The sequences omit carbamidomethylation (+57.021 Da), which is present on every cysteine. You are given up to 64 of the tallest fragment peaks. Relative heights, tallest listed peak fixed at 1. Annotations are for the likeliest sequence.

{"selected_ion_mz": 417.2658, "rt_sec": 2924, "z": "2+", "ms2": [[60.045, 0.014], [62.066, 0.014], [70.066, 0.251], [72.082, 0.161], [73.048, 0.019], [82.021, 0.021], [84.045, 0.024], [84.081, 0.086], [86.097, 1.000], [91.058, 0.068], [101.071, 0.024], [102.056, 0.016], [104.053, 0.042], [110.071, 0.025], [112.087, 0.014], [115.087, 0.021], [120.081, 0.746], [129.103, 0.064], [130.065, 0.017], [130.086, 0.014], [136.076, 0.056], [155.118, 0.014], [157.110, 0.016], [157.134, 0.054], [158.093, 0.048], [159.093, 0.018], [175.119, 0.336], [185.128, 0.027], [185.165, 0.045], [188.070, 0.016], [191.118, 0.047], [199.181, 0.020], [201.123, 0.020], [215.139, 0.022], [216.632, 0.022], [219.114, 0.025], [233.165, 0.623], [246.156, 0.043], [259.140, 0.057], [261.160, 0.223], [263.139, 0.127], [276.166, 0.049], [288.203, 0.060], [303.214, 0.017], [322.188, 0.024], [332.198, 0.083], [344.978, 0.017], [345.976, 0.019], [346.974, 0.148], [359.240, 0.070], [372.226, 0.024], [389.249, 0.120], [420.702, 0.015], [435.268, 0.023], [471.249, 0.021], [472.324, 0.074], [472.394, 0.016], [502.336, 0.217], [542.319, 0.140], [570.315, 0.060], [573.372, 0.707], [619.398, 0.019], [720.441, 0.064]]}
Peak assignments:
y1 +R: 175.119
y2 +T: 276.166
y3 +I: 389.249
y4 +L: 502.336
y5 +A: 573.372
y6 +F: 720.441
b2 +LF: 261.160
b3 +A: 332.198
y1-H2O: 157.110
y1-NH3: 158.093
y2-NH3: 259.140
y3-NH3: 372.226
a2: 233.165
int. AL-CO: 157.134
int. AL: 185.128
int. FA-CO: 191.118
int. IT: 215.139
int. FA: 219.114
immonium L/I: 86.097
immonium R-NH3: 112.087
immonium F: 120.081
Top candidate: LFALITR (0.99)
Calculated mass: 832.5171 Da
Mass error: -0.0 ppm
Share of listed intensity explained: 69%
Cleavages seen: 6 of 6
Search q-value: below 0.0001
Protein's organism: Frankia alni
Measured neutral mass: 832.517 Da

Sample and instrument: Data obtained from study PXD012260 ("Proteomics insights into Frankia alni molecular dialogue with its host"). Taxon: Frankia alni ACN14a. Conditions of this sample: strain: ACN14a. Digestion protease: trypsin. For these measurements the instrument was Q Exactive.